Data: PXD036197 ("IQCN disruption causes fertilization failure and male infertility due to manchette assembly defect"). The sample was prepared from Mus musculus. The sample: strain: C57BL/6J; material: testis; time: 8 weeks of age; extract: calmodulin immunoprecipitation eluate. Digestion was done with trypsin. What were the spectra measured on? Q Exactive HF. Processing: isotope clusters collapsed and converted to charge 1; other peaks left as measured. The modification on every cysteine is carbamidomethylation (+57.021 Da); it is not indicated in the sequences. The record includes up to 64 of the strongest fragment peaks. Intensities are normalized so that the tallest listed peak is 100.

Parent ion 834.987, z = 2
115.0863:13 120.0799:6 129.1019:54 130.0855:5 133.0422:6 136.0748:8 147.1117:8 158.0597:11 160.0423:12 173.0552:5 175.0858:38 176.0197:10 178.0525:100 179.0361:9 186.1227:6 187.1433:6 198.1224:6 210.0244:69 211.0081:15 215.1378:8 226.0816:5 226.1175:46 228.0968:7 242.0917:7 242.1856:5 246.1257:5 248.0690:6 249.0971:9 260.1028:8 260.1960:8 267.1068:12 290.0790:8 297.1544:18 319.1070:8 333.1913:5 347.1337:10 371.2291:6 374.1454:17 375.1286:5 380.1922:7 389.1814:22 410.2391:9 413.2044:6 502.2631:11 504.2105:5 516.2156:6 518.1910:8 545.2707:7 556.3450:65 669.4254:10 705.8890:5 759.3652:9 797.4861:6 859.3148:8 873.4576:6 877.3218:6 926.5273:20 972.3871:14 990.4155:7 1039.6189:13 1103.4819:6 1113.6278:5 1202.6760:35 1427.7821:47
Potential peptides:
1) LKPQYLEQLPAQLK (99%)
PTMs: none
Chemical formula: C78H129N19O21
Theoretical neutral mass: 1667.9610 Da
Share of listed intensity explained: 40%
Source protein: Glutathione S-transferase Mu 5 (Gstm5, P48774)
Termini: one end was not made by the enzyme
Ions assigned:
y1-H2O: 129.1019
y1-NH3: 130.0855
Y immonium: 136.0748
y1: 147.1117
b2: 242.1856
y2: 260.1960
int PAQ: 297.1544
y3-NH3: 371.2291
int PQY: 389.1814
int QLPA: 410.2391
int PQYL: 502.2631
y5: 556.3450
y6: 669.4254
y12-NH3 2+: 705.8890
int PQYLEQ: 759.3652
y7: 797.4861
y8: 926.5273
y9: 1039.6189
b9: 1113.6278
y10: 1202.6760
y12: 1427.7821